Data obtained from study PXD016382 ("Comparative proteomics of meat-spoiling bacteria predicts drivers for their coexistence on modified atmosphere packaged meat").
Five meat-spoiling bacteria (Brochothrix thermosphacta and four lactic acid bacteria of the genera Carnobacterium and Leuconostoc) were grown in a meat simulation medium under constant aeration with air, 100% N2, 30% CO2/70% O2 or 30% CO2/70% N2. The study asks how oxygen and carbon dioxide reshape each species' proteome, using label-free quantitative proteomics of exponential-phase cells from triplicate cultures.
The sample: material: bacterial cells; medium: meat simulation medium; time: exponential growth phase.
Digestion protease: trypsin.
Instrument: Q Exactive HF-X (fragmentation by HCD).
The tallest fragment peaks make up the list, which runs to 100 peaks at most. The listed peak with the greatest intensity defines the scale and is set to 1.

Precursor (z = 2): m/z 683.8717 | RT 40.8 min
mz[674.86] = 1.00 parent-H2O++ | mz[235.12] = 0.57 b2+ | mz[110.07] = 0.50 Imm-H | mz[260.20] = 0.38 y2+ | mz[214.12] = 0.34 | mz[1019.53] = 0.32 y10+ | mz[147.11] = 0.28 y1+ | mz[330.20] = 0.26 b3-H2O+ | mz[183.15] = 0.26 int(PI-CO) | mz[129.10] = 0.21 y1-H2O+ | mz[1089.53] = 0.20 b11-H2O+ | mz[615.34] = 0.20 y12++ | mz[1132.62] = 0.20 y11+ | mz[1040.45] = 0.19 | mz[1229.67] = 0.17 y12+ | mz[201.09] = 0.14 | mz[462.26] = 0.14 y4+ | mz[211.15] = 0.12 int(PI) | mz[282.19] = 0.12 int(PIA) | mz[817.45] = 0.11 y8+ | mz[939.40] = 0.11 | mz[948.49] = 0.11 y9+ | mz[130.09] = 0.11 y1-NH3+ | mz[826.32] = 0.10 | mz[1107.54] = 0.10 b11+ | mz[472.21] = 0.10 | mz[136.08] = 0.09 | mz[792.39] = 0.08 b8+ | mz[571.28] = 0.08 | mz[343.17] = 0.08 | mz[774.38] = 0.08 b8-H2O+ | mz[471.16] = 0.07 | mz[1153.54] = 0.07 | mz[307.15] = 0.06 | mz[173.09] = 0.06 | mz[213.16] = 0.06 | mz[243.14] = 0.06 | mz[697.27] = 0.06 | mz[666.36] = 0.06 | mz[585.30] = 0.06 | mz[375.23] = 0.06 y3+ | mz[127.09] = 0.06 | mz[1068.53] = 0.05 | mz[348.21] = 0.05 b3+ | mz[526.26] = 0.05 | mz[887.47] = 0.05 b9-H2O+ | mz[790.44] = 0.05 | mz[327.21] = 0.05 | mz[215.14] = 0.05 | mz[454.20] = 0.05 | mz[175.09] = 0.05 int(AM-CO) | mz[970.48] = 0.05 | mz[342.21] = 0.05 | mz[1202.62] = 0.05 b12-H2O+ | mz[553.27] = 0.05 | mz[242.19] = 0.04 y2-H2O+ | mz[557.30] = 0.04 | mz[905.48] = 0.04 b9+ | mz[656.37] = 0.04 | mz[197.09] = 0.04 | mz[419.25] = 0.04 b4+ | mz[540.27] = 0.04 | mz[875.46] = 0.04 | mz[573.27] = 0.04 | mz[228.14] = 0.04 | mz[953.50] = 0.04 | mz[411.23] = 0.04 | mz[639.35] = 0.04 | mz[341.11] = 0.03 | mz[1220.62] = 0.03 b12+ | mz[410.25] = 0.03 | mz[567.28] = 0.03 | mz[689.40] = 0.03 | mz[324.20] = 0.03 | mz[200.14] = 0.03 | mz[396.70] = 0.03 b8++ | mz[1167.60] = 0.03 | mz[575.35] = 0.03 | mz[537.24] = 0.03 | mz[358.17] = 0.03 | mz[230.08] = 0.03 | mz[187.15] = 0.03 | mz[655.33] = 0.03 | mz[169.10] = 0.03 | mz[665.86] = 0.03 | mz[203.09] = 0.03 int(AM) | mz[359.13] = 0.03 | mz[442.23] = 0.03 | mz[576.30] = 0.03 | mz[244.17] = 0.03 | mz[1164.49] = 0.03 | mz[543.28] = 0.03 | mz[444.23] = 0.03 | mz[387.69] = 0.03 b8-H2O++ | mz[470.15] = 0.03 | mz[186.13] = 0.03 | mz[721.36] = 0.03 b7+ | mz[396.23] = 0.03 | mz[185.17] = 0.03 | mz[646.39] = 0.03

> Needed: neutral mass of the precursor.
First m/z − 1.00728, then × 2: 1365.729 Da.

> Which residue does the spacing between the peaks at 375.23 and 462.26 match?
The gap equals 87.03 and corresponds to serine (S), which has a residue mass of 87.03.

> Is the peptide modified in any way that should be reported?
No.

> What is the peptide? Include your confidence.
HPIAMGNAISDLK
Confidence: 0.99
Alternatives: n/a
Probable second peptide in the scan: VNITLEC(+57.02)TEC(+57.02)K [z=2] - b2+ 214.12, y2+ 307.15, b3+ 327.21, y5+ 697.27, y6+ 826.32, y7+ 939.40, y8+ 1040.45, y9+ 1153.54